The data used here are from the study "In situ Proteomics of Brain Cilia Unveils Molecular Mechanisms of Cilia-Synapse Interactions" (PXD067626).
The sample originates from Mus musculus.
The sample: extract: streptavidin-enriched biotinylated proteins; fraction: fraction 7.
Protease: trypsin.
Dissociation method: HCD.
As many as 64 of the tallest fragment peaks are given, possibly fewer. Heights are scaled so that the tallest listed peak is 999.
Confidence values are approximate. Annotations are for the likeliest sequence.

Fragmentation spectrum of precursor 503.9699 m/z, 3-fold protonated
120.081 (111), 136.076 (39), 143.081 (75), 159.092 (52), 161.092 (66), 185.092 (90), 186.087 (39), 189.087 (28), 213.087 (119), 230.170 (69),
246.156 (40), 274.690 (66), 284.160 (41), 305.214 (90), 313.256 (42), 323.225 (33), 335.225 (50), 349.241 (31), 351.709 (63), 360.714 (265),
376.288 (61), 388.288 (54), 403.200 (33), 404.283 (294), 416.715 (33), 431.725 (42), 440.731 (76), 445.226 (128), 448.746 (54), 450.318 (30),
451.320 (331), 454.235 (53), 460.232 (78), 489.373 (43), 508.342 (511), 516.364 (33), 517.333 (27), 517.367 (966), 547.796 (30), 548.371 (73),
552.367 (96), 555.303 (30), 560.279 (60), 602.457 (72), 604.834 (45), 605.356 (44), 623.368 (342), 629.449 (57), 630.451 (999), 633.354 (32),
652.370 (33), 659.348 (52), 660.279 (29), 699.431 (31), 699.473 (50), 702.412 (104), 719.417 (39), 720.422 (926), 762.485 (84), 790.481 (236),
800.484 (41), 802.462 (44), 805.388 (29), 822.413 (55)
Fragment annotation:
ion	m/z
b3	630.45
b2	517.37
y4	720.42
y2	508.34
y3	623.37
y1	451.32
b1	404.28
y4^2+	360.71
b4	790.48
internal PD	213.09
y4-H2O	702.41
internal PD-CO	185.09
whole tag	305.21
a4	762.49
y5^2+	440.73
a3	602.46
y4-H2O^2+	351.71
a1	376.29
y3-H2O	605.36
a2	489.37
y5-H2O^2+	431.73
Putative peptide: [TMTpro]-VLIC[Carbamidomethyl]PDGK[TMTpro]
Match probability: 99%
Elemental formula: C55[13C]14H118N12[15N]4O18S; Error: -0.2 ppm; Bonds covered: 7 of 7; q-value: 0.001; Species: Mus musculus; Measured neutral mass: 1508.888 Da; Cleavage: one end was not made by the enzyme